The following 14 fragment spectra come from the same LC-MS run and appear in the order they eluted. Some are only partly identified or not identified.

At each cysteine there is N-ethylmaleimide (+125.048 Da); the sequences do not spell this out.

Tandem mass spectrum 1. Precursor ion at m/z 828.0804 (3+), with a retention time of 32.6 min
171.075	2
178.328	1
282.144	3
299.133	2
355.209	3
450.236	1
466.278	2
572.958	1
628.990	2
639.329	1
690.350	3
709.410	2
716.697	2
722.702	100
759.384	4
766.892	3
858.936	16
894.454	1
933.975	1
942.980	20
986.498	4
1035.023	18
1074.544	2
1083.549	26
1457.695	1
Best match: STQPPSPAPSPASPTPSADSRPPPR
Confidence: 0.90
Other candidates: nothing close
Mods: none | Theoretical neutral mass: 2481.2248 Da | Intensity explained: 93% | Order not fixed by the main ion series: S1-Q3, P9-S10, P11-S13, P14-D19, S20-R21, P22-R25
Ion assignments:
171.075,b2-H2O
282.144,internal-PPS
299.133,b3-H2O
355.209,y6^2
450.236,internal-PPSPA
466.278,y4
639.329,y12^2
709.410,y6
722.702,y22^3
766.892,y15^2
858.936,y17^2
894.454,y18^2
933.975,y19-H2O^2
942.980,y19^2
986.498,y20^2
1035.023,y21^2
1074.544,y22-H2O^2
1083.549,y22^2

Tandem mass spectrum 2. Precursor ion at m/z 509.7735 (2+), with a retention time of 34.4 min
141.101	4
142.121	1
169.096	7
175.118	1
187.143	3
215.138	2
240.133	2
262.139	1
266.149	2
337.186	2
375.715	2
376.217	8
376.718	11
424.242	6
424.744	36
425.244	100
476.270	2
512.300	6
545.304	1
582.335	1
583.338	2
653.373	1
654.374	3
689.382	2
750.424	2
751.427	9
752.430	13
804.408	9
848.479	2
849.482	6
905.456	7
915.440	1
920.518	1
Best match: LTDNVTLDK
Confidence: 0.90
Other candidates: nothing close
Mods: none | Theoretical neutral mass: 1017.5342 Da | Intensity explained: 10% | Order not fixed by the main ion series: N4-V5, T6-L7, D8-K9
Ion assignments:
187.143,a2
215.138,b2
262.139,y2
476.270,y4
689.382,y6
804.408,y7
905.456,y8

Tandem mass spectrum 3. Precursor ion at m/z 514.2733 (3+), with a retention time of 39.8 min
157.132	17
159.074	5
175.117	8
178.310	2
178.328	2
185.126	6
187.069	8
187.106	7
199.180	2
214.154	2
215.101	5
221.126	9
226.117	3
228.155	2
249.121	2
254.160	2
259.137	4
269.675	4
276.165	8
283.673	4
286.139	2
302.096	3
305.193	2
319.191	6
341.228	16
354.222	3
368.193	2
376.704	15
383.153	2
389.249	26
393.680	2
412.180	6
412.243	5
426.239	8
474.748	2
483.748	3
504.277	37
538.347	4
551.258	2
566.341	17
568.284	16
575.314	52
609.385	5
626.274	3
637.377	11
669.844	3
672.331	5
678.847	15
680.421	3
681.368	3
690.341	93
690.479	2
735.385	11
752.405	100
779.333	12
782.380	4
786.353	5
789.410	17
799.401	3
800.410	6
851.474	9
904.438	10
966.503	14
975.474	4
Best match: ALRPQADVDADLTR
Confidence: 0.99
Other candidates: nothing close
Mods: none | Theoretical neutral mass: 1539.8005 Da | Intensity explained: 86% | Order not fixed by the main ion series: P4-Q5
Ion assignments:
157.132,a2
159.074,internal-AD-CO
175.117,y1
185.126,b2
187.069,internal-AD
187.106,internal-DV-CO
215.101,internal-DV
226.117,internal-PQ
254.160,internal-RP
259.137,y2-NH3
276.165,y2
283.673,b5^2
286.139,internal-ADV
302.096,internal-DAD
319.191,b6^2
341.228,b3
368.193,b7-NH3^2
376.704,b7^2
389.249,y3
412.180,internal-PQAD
426.239,b8^2
474.748,b9-H2O^2
483.748,b9^2
504.277,y4
538.347,a5
566.341,b5
575.314,y5
609.385,a6
626.274,internal-PQADVD
637.377,b6
669.844,y12-H2O^2
672.331,y6-H2O
678.847,y12^2
690.341,y6
735.385,y13^2
752.405,b7
789.410,y7
851.474,b8
904.438,y8
966.503,b9
975.474,y9

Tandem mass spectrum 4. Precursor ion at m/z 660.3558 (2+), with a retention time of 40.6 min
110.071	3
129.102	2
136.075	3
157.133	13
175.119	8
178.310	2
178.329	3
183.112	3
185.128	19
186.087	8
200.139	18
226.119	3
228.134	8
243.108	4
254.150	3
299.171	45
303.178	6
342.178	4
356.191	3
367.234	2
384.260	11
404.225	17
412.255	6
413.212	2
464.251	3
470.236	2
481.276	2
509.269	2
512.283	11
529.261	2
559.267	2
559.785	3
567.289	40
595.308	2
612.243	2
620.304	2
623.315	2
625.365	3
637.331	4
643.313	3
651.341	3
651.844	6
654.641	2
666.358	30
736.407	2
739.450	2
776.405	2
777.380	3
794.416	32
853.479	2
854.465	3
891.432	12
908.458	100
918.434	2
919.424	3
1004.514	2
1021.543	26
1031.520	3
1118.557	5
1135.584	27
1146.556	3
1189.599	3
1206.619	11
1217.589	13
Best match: IANINQVYTQR
Confidence: 0.99
Other candidates: nothing close
Mods: none | Theoretical neutral mass: 1318.6993 Da | Intensity explained: 83% | Order not fixed by the main ion series: none
Ion assignments:
136.075,imm. Y
157.133,a2
175.119,y1
185.128,b2
186.087,internal-AN
200.139,internal-NI-CO
228.134,internal-NI
243.108,internal-NQ
299.171,b3
303.178,y2
342.178,internal-NIN
356.191,internal-INQ
384.260,a4
404.225,y3
412.255,b4
413.212,internal-ANIN
470.236,internal-NINQ
509.269,b5-NH3
559.785,y9-NH3^2
567.289,y4
637.331,b6-NH3
651.844,prec-NH3^2
666.358,y5
776.405,y6-H2O
794.416,y6
891.432,y7-NH3
908.458,y7
1004.514,y8-NH3
1021.543,y8
1118.557,y9-NH3
1135.584,y9
1189.599,y10-NH3
1206.619,y10

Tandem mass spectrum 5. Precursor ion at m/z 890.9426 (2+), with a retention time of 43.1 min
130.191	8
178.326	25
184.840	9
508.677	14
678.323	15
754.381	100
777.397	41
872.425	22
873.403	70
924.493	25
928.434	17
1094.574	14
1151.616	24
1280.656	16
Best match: IDGSGAEGGLAVPQQPER
Confidence: 0.90
Other candidates: nothing close
Mods: none | Theoretical neutral mass: 1779.8751 Da | Intensity explained: 45% | Order not fixed by the main ion series: I1-A6, G8-L10, P13-R18
Ion assignments:
754.381,y6
924.493,y8
928.434,b11
1151.616,y11
1280.656,y12

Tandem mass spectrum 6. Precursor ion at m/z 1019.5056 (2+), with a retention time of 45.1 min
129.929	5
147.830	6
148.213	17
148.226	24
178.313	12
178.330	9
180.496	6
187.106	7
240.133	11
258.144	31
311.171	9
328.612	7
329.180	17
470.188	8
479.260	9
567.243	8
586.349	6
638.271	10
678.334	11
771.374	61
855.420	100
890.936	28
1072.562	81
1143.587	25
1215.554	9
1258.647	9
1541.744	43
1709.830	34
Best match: SVAAPAPDADAPPSLASQSASK
Confidence: 0.90
Other candidates: nothing close
Mods: none | Theoretical neutral mass: 2037.0015 Da | Intensity explained: 80% | Order not fixed by the main ion series: S1-V2, P5-A6, P7-D10, P12-L15, A16-K22
Ion assignments:
187.106,b2
240.133,b3-H2O
258.144,b3
311.171,b4-H2O
329.180,b4
470.188,internal-PDADA
479.260,b6-H2O
567.243,internal-PAPDAD
678.334,y7
771.374,y16^2
855.420,y18^2
890.936,y19^2
1072.562,y11
1143.587,y12
1541.744,y16
1709.830,y18

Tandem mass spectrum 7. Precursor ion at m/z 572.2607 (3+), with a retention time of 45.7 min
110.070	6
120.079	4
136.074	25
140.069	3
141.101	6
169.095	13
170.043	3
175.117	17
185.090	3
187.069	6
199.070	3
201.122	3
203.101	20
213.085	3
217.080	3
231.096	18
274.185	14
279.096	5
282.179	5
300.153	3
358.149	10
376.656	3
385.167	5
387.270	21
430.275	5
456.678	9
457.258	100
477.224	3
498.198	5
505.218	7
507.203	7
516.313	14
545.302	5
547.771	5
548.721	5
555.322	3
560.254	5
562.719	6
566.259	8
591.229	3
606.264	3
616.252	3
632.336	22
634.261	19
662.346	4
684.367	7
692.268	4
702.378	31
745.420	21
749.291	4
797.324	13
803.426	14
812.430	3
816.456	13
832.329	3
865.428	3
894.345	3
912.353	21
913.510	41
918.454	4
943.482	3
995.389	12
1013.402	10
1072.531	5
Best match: YGHFEYDTEGEIVR
Confidence: 0.99
Other candidates: nothing close
Mods: none | Theoretical neutral mass: 1713.7635 Da | Intensity explained: 49% | Order not fixed by the main ion series: Y1-H3, E9-G10
Ion assignments:
110.070,imm. H
120.079,imm. F
136.074,imm. Y
175.117,y1
187.069,internal-EG
199.070,internal-DT-H2O
217.080,internal-DT
274.185,y2
279.096,internal-YD
300.153,internal-GEI
358.149,b3
387.270,y3
456.678,b7^2
477.224,a4
498.198,b8-H2O^2
505.218,b4
507.203,b8^2
516.313,y4
555.322,y5-H2O
562.719,b9-H2O^2
566.259,prec-H2O^3
591.229,b10-H2O^2
606.264,a5
616.252,b5-H2O
634.261,b5
684.367,y6-H2O
702.378,y6
797.324,b6
803.426,y7
894.345,b7-H2O
912.353,b7
918.454,y8
995.389,b8-H2O
1013.402,b8
Probably mixed in: TEPAISDALAR (2+, m/z 572.30): b2 231.096, y4 430.275, y5 545.302, y6 632.336, y7 745.420, y8 816.456, y9 913.510

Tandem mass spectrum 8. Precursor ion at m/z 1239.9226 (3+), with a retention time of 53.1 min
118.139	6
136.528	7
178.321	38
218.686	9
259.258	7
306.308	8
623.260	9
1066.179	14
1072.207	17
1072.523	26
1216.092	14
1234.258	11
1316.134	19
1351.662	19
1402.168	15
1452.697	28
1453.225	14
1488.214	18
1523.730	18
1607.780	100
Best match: MDVGTPAAATTAAEEEEAPSATTENAAPVPPQPRPSR
Confidence: 0.60
Other candidates: nothing close
Ion assignments:
1216.092,y23^2
1234.258,prec-NH3^3
1316.134,y25^2
1351.662,y26^2
1402.168,y27^2
1452.697,y28^2
1488.214,y29^2
1523.730,y30^2
1607.780,y32^2

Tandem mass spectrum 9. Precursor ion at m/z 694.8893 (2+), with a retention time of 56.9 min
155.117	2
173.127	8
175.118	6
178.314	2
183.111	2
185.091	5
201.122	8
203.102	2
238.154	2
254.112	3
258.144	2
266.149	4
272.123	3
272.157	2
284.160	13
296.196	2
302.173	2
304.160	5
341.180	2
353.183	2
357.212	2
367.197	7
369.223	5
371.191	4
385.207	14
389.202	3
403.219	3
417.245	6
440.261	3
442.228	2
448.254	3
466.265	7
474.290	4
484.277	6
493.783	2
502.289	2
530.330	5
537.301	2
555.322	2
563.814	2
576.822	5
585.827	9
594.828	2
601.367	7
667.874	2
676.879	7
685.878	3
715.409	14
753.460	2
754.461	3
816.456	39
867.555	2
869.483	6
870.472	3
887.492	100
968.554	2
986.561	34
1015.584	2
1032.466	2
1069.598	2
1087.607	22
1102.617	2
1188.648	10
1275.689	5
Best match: LSTTVATNALLER
Confidence: 0.99
Other candidates: nothing close
Mods: none | Theoretical neutral mass: 1387.7671 Da | Intensity explained: 80% | Order not fixed by the main ion series: none
Ion assignments:
173.127,a2
175.118,y1
183.111,b2-H2O
185.091,internal-TT-H2O
201.122,b2
203.102,internal-TT
284.160,b3-H2O
302.173,b3
304.160,y2
385.207,b4-H2O
389.202,internal-STTV
403.219,b4
417.245,y3
474.290,a5
484.277,b5-H2O
493.783,y9^2
502.289,b5
530.330,y4
585.827,y11-H2O^2
594.828,y11^2
601.367,y5
685.878,prec-H2O^2
715.409,y6
816.456,y7
869.483,y8-H2O
870.472,y8-NH3
887.492,y8
968.554,y9-H2O
986.561,y9
1069.598,y10-H2O
1087.607,y10
1188.648,y11
1275.689,y12

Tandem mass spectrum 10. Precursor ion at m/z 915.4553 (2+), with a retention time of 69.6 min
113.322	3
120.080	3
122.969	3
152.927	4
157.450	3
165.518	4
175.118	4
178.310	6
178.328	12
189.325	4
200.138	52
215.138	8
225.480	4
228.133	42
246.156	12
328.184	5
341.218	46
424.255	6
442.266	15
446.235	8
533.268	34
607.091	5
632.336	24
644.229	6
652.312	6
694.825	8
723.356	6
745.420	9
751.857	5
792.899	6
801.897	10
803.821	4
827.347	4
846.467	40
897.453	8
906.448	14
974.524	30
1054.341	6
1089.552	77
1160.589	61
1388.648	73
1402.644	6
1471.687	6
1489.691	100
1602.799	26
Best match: NLLTCADQTIVSAEAR
Confidence: 0.99
Other candidates: nothing close
Mods: only the fixed ones | Theoretical neutral mass: 1828.8989 Da | Intensity explained: 85% | Order not fixed by the main ion series: N1-L2, A13-E14
Ion assignments:
175.118,y1
200.138,a2
215.138,internal-LT
228.133,b2
246.156,y2
341.218,b3
424.255,b4-H2O
442.266,b4
446.235,y4
533.268,y5
632.336,y6
652.312,b5-H2O
694.825,y12^2
723.356,b6-H2O
745.420,y7
801.897,y14^2
846.467,y8
906.448,prec-H2O^2
974.524,y9
1089.552,y10
1160.589,y11
1388.648,y12
1471.687,y13-H2O
1489.691,y13

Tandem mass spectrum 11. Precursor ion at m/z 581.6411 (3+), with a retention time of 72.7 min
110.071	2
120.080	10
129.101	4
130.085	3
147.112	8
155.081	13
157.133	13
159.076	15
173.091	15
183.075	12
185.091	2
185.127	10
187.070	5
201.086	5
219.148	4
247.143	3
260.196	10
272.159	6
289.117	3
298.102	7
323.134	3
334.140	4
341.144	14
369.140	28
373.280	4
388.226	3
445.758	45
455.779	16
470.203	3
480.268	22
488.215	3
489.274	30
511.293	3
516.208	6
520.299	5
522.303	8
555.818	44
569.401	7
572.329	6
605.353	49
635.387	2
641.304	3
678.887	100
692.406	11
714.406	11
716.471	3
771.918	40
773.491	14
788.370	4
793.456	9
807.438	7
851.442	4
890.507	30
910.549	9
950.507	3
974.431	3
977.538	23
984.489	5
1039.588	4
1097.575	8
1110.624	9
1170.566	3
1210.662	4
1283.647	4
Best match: EADAFVAEHGFPVIIK
Confidence: 0.99
Other candidates: nothing close
Mods: none | Theoretical neutral mass: 1741.9039 Da | Intensity explained: 61% | Order not fixed by the main ion series: P12-V13
Ion assignments:
110.071,imm. H
120.080,imm. F
129.101,y1-H2O
130.085,y1-NH3
147.112,y1
159.076,internal-AD-CO
173.091,a2
183.075,b2-H2O
187.070,internal-AD
201.086,b2
219.148,internal-FV-CO
247.143,internal-FV
260.196,y2
298.102,b3-H2O
334.140,internal-DAF
369.140,b4-H2O
373.280,y3
455.779,y8^2
511.293,y9-H2O^2
516.208,b5-H2O
520.299,y9^2
555.818,y10^2
569.401,y5
605.353,y11^2
678.887,y12^2
714.406,y13^2
716.471,y6
771.918,y14^2
773.491,y7
807.438,y15^2
910.549,y8
1039.588,y9
1110.624,y10
Probably mixed in: ALSPTGLSLFR (2+, m/z 581.33): b2 185.127, b3 272.159, y4 522.303, y5 635.387, y6 692.406, y7 793.456, y8 890.507, y9 977.538

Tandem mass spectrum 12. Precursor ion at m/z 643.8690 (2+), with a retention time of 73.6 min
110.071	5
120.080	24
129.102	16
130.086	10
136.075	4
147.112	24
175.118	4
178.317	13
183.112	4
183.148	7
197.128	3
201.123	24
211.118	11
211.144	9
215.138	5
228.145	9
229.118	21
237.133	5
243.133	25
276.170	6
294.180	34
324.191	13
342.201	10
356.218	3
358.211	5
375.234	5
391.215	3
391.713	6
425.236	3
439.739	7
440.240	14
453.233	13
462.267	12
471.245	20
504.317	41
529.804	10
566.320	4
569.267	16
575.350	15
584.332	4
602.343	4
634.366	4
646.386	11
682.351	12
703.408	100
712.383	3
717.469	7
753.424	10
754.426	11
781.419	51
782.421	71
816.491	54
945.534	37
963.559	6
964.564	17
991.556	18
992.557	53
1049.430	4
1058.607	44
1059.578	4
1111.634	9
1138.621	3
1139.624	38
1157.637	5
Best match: EVLEIGALSSIR
Confidence: 0.99
Other candidates: nothing close
Mods: none | Theoretical neutral mass: 1285.7242 Da | Intensity explained: 34% | Order not fixed by the main ion series: E1-V2, S10-I11
Ion assignments:
175.118,y1
201.123,a2
229.118,b2
324.191,b3-H2O
342.201,b3
356.218,internal-LEI
358.211,y3-NH3
375.234,y3
453.233,b4-H2O
462.267,y4
471.245,b4
566.320,b5-H2O
575.350,y5
584.332,b5
646.386,y6
703.408,y7
712.383,b7
816.491,y8
945.534,y9

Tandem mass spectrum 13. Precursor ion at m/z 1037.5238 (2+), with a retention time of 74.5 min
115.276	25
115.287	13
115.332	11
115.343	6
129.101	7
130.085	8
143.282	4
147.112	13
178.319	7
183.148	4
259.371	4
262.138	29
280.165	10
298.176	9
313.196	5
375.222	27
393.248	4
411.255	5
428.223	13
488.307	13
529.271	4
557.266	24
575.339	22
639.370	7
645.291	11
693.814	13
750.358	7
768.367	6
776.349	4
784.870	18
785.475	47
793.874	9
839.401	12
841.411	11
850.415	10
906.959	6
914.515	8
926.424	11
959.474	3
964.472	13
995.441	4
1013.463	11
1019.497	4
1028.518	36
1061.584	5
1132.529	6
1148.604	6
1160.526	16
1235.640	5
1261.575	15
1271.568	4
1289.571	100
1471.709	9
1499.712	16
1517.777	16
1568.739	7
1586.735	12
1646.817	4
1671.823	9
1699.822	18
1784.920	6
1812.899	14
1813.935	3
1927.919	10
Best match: VGRDEPNASSFEPLSLLDK
Confidence: 0.99
Other candidates: nothing close
Mods: none | Theoretical neutral mass: 2073.0378 Da | Intensity explained: 88% | Order not fixed by the main ion series: V1-G2, P6-N7
Ion assignments:
129.101,a2
130.085,y1-NH3
147.112,y1
262.138,y2
280.165,internal-PLS-H2O
298.176,internal-PLS
313.196,b3
375.222,y3
428.223,b4
488.307,y4
529.271,a5
557.266,b5
575.339,y5
639.370,internal-PLSLLD
645.291,b12^2
693.814,b13^2
750.358,b14^2
768.367,b7
784.870,b15-H2O^2
785.475,y7
793.874,b15^2
839.401,b8
841.411,b16-H2O^2
850.415,b16^2
906.959,b17^2
914.515,y8
926.424,b9
959.474,y17^2
964.472,b18^2
995.441,b10-H2O
1013.463,b10
1028.518,prec-H2O^2
1061.584,y9
1132.529,a11
1148.604,y10
1160.526,b11
1235.640,y11
1261.575,a12
1271.568,b12-H2O
1289.571,b12
1471.709,a14
1499.712,b14
1517.777,y14
1568.739,b15-H2O
1586.735,b15
1646.817,y15
1671.823,a16
1699.822,b16
1784.920,a17
1812.899,b17
1927.919,b18

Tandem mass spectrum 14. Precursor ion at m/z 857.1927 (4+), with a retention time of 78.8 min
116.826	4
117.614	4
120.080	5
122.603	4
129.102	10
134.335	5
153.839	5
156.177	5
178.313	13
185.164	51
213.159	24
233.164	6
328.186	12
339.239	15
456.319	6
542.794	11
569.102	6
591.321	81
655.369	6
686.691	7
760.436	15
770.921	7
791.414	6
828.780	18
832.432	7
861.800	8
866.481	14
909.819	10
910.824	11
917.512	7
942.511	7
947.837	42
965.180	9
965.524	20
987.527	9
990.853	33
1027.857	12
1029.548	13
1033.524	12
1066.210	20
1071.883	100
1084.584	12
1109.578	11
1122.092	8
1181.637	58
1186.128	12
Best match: VIDQEDELLEALSHNAEPLKPPPNATSSAALR
Confidence: 0.90
Other candidates: nothing close
Mods: none | Theoretical neutral mass: 3424.7474 Da | Intensity explained: 75% | Order not fixed by the main ion series: D6-E7, E10-L12, S13-H14, N15-E17, P18-L19, P23-R32
Ion assignments:
185.164,a2
213.159,b2
328.186,b3
339.239,internal-PLK
542.794,y11^2
591.321,y12^2
655.369,y13^2
686.691,y20^3
760.436,y15^2
828.780,y24^3
832.432,y31^4
866.481,y25^3
917.512,y18^2
947.837,y27^3
987.527,y10
990.853,y28^3
1029.548,y20^2
1033.524,y29^3
1071.883,y30^3
1084.584,y11
1109.578,y31^3
1181.637,y12
1186.128,y23^2

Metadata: Species listed for the study: Yarrowia lipolytica and Rhodotorula toruloides. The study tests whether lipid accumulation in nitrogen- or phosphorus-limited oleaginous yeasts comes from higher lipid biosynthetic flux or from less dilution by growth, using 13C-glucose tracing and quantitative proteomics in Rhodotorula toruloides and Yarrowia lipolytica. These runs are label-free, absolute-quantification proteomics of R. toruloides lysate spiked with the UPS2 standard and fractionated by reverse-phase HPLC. The sample: strain: IFO0880; material: cells; method: label-free data-dependent acquisition, Orbitrap Fusion Lumos. Protease used: trypsin. Fragmentation was done with HCD.